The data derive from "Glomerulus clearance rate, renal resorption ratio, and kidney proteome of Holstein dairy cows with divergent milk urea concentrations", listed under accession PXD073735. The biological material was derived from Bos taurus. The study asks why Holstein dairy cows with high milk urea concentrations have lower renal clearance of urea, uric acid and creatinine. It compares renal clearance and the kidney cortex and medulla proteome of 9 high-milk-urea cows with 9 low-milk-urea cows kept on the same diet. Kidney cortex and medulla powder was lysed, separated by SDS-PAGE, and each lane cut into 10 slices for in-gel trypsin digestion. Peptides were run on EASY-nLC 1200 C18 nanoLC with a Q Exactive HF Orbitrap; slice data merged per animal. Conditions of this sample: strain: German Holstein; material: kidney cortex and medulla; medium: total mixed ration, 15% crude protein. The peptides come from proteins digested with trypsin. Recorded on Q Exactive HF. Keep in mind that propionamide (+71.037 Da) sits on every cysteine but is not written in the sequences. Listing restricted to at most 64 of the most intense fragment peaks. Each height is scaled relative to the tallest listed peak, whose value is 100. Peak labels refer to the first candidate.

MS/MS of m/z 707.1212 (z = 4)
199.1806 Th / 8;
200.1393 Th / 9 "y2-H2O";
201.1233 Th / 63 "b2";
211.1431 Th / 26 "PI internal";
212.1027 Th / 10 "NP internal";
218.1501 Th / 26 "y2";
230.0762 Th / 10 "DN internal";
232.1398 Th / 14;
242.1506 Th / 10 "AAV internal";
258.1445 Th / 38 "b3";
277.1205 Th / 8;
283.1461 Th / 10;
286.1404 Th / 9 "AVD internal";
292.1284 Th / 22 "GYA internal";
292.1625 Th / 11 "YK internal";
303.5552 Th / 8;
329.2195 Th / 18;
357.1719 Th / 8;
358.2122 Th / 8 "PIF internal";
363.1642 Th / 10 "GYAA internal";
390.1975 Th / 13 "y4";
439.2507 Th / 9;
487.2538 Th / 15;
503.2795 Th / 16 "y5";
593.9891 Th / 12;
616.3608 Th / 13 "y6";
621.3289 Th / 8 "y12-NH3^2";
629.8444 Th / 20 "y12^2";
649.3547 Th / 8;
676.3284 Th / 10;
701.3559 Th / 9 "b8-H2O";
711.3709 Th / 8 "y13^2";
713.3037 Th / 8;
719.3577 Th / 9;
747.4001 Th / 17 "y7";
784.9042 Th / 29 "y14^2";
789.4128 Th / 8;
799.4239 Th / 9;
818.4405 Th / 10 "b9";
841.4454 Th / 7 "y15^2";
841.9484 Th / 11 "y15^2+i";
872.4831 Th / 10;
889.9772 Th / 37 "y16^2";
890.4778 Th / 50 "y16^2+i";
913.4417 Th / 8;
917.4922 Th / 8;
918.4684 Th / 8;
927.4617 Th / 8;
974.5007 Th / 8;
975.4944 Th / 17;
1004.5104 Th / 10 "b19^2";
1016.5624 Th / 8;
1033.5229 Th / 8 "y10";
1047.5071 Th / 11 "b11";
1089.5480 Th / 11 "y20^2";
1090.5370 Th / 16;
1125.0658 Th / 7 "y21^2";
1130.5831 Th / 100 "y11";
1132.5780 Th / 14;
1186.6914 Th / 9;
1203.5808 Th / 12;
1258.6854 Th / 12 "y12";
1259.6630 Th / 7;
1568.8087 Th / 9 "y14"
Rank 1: SLGVGYAAVDNPIFYKPNTAMLLGDAK, 0.99
Calculated mass: 2824.4470 Da
Error: +3.1 ppm
Bonds covered: 18 of 26
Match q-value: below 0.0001
Observed mass: 2824.456 Da
Stretches of unproven order: S1-L2, V4-Y6, A8-V9, D10-N11, N18-T19, G24-D25, A26-K27